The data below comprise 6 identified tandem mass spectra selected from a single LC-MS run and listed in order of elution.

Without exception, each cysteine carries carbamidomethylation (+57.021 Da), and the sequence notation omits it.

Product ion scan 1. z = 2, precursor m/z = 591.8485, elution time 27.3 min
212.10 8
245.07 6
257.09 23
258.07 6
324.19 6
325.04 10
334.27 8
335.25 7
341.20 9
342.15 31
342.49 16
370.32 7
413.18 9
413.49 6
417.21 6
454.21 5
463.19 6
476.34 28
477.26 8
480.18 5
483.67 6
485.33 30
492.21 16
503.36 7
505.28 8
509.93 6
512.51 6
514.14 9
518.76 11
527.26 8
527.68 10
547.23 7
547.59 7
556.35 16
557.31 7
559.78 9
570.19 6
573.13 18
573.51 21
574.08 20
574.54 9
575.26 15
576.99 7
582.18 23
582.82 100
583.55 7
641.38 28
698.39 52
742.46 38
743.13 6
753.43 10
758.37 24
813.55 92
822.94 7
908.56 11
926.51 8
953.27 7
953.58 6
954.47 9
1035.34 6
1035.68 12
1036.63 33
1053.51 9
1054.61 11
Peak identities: b4 at 257.09, a5 at 342.15, y4 at 485.33, y9++ at 492.21, b11++ or y10-H2O++ at 518.76, y11++ at 556.35, precursor-H2O++ at 582.82, y5 at 641.38, b8 at 698.39, y6 at 742.46, y7 at 813.55, b10 at 908.56, y8 at 926.51, b11 at 1036.63, y10 at 1054.61
Ranked matches:
#1 AGAGIATRPLQK [very strong]
Molecular formula: C51H91N17O15
Theoretical neutral mass: 1181.6881 Da
Precursor error: -4.7 ppm
Explained intensity: 52%
Backbone bonds with an ion: 10 of 11
Taxon: Prymnesium parvum
Observed mass: 1181.682 Da

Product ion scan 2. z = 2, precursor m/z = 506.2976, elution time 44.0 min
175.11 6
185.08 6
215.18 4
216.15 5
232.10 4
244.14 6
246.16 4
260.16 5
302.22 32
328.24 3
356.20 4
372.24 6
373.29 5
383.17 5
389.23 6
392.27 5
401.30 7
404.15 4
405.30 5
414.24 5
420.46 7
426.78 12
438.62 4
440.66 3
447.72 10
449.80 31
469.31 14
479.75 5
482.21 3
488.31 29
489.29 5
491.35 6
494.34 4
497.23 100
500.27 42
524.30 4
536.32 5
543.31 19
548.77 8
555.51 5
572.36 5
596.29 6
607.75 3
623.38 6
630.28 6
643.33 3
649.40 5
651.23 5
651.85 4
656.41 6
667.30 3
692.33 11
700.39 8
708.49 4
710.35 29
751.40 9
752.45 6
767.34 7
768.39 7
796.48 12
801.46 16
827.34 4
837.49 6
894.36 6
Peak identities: y1 at 175.11, y3-NH3 at 356.20, y9++ at 449.80, precursor-H2O++ at 497.23, y5 at 572.36, y6 at 643.33, y7 at 700.39, a8 at 710.35, y8 at 801.46, b9 at 837.49
Ranked matches:
#1 LPTGAQAVVR [very strong]
Molecular formula: C44H78N14O13
Theoretical neutral mass: 1010.5873 Da
Precursor error: -6.5 ppm
Explained intensity: 34%
Backbone bonds with an ion: 6 of 9
Taxon: Prymnesium parvum
Observed mass: 1010.581 Da

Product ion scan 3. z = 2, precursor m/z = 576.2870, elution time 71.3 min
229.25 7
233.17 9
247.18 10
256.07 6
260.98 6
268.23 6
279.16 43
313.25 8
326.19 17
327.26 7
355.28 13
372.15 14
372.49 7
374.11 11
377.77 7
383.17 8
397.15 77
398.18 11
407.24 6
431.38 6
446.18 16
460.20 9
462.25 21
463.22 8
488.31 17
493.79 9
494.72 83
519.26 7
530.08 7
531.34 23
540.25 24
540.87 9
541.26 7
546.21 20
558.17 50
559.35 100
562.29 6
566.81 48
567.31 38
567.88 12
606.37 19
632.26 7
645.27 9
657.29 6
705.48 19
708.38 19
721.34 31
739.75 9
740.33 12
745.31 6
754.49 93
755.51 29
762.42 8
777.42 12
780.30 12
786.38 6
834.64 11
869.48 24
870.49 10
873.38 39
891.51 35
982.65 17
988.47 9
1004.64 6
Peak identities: a2 at 233.17, b2 at 260.98, y3-NH3 at 355.28, y3 at 372.15, b4 at 431.38, y8++ at 446.18, y9++ at 494.72, y4 at 519.26, b5 at 546.21, precursor-H2O++ at 566.81, y5 at 606.37, y6 at 721.34, b7-H2O at 762.42, b7 at 780.30, y7 at 834.64, y8 at 891.51, y9 at 988.47
Ranked matches:
#1 YPGLDSFPQK [very strong]
Molecular formula: C54H78N12O16
Theoretical neutral mass: 1150.5659 Da
Precursor error: -5.6 ppm
Explained intensity: 28%
Backbone bonds with an ion: 7 of 9
Taxon: Prymnesium parvum
Observed mass: 1150.559 Da

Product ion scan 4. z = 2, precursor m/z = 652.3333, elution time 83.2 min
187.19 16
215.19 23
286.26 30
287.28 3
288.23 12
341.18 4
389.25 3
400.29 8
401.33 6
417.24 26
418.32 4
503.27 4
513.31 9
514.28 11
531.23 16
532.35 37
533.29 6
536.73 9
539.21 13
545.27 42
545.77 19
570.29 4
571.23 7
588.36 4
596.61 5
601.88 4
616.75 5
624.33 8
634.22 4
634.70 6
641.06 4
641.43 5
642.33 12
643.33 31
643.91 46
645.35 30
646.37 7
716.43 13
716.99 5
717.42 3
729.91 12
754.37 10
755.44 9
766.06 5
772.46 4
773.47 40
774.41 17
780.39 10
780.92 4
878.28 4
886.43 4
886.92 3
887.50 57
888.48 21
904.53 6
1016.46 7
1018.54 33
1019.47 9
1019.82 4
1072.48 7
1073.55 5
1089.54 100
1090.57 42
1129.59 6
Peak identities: a2 at 187.19, b2 at 215.19, b3 at 286.26, y2 at 288.23, a4 at 389.25, y3-NH3 at 400.29, y3 or b4 at 417.24, a5 at 503.27, b5-H2O at 513.31, b5-NH3 or y4-H2O at 514.28, b5 at 531.23, y4 at 532.35, y4 iso1 at 533.29, y10++ at 545.27, b6-H2O at 570.29, b6-NH3 at 571.23, b6 at 588.36, y11++ at 601.88, b7-H2O at 641.43, b7-NH3 at 642.33, precursor-H2O++ at 643.33, y5 at 645.35, y5 iso1 at 646.37, y6 at 716.43, b8-H2O at 754.37, b8 at 772.46, y7 at 773.47, y7 iso1 at 774.41, y8 at 887.50, y8 iso1 at 888.48, b10 at 1016.46, y9 at 1018.54, y9 iso1 at 1019.47, y10-NH3 at 1072.48, y10-NH3 iso1 at 1073.55, y10 at 1089.54, y10 iso1 at 1090.57, b11 at 1129.59
Ranked matches:
#1 TIAMNGALDELR [very strong]
Molecular formula: C54H94N16O19S
Theoretical neutral mass: 1302.6602 Da
Precursor error: -6.2 ppm
Explained intensity: 78%
Backbone bonds with an ion: 10 of 11
Taxon: Prymnesium parvum
Observed mass: 1302.652 Da

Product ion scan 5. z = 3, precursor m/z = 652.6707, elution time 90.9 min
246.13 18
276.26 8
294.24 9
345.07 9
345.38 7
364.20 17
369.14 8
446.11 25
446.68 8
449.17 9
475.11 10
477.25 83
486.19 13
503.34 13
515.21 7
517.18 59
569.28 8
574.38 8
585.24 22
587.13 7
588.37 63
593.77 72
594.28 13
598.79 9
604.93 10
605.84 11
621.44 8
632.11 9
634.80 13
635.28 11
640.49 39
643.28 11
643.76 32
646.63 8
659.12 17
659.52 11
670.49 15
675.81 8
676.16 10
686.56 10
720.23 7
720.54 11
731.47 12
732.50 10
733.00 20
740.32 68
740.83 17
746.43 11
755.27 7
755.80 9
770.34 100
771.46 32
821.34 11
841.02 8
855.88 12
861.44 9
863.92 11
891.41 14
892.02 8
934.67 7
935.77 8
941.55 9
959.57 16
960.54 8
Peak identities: y2 at 246.13, b3 at 364.20, y4 at 446.11, b4 at 477.25, y5 at 517.18, b5 at 574.38, y6 at 588.37, y12++ at 593.77, b11++ at 605.84, b12-H2O++ at 640.49, y13++ at 643.76, y7 at 659.12, b14++ at 720.54, y15++ at 740.32, y8 at 746.43, b15++ at 755.80, b7 at 770.34, b7 iso1 at 771.46, b17++ at 855.88, y17++ at 861.44, b18++ at 891.41
Ranked matches:
#1 YAELPPVPLETSAAAEAAR [very strong]
Molecular formula: C87H138N22O29
Theoretical neutral mass: 1955.0000 Da
Precursor error: -5.0 ppm
Explained intensity: 61%
Backbone bonds with an ion: 13 of 18
Taxon: Prymnesium parvum
Observed mass: 1954.990 Da

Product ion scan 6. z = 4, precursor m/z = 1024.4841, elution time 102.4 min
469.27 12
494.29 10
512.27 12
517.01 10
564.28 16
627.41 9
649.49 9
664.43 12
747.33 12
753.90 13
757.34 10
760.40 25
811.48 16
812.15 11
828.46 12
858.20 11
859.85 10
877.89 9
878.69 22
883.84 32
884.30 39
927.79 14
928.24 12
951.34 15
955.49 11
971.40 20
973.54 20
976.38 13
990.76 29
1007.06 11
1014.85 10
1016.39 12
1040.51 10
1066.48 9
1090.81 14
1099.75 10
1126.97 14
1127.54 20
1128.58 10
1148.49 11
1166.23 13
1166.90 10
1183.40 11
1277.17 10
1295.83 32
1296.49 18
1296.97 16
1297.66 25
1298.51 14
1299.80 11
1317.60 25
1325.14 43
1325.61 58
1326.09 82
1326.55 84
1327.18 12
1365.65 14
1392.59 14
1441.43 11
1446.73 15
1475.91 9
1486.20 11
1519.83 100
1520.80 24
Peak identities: b5 at 469.27, y24+++ at 883.84, b10 at 971.40, y8 at 976.38, y19++ at 1040.51, y21++ at 1126.97, b12 at 1127.54, b12 iso1 at 1128.58, y22++ at 1183.40, b26++ at 1295.83, b14-H2O at 1297.66, b14-H2O iso1 at 1298.51, y24++ at 1325.61, y26++ at 1441.43, b15 at 1446.73
Ranked matches:
#1 IGANLMAQTAGVSTMPWNGDGMTATLDKDGNVPQKDFDK [strong]
Molecular formula: C174H276N48O60S3
Theoretical neutral mass: 4093.9184 Da
Precursor error: -2.7 ppm
Explained intensity: 24%
Backbone bonds with an ion: 10 of 38
Taxon: Prymnesium parvum
Observed mass: 4093.907 Da

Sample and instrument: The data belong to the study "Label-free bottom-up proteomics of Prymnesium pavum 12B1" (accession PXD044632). The sample was taken from Prymnesium parvum. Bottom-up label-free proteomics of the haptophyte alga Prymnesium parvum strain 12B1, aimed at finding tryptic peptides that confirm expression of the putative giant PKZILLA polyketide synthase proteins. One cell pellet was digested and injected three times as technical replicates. Recorded for this sample: strain: 12B1; material: lyophilized cell pellet; extract: tryptic peptides (urea/SDS lysate). Proteolysis: trypsin. Tandem mass spectra were obtained on Orbitrap Fusion by means of CID fragmentation. Low-resolution MS/MS; allow 0.5 m/z on fragment masses.